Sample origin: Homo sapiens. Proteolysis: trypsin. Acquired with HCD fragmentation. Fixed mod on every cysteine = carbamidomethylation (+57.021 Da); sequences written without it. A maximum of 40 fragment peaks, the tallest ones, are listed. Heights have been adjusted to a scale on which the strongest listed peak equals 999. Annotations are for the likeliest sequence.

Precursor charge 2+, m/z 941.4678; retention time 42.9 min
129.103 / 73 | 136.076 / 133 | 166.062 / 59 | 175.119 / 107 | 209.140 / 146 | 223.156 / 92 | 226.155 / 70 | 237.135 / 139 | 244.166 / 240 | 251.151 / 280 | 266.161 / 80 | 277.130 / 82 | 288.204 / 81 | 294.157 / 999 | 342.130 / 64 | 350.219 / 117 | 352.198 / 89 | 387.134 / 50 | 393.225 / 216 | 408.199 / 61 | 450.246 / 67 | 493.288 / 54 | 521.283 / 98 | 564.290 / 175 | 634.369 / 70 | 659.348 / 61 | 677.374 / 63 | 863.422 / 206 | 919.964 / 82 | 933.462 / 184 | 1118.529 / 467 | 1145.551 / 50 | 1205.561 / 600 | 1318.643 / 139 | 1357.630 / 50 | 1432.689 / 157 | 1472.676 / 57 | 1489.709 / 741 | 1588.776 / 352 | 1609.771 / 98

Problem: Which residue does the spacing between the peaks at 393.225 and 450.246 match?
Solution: The residue mass of glycine (G) is 57.021, which matches the gap of 57.021.

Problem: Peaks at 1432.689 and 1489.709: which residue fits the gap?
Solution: For a gap of 57.020, the match is glycine (G), with residue mass 57.021.

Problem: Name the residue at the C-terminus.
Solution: R = arginine.

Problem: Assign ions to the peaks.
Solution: y1 = 175.12; y2 = 288.20; y5 = 659.35; y9 = 1118.53; y10 = 1205.56; y11 = 1318.64; y12 = 1432.69; y13 = 1489.71; y14 = 1588.78; y15++ = 863.42; b2 = 294.16; b3 = 393.23; b4 = 450.25; b5 = 564.29; b6 = 677.37; y13-NH3 = 1472.68; a1 = 129.10; a2 = 266.16; int. HV-CO = 209.14; int. HV = 237.14; int. HVGN = 408.20

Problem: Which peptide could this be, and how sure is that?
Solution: (+43.01)-LHVGNISPTCTNQELR [secure]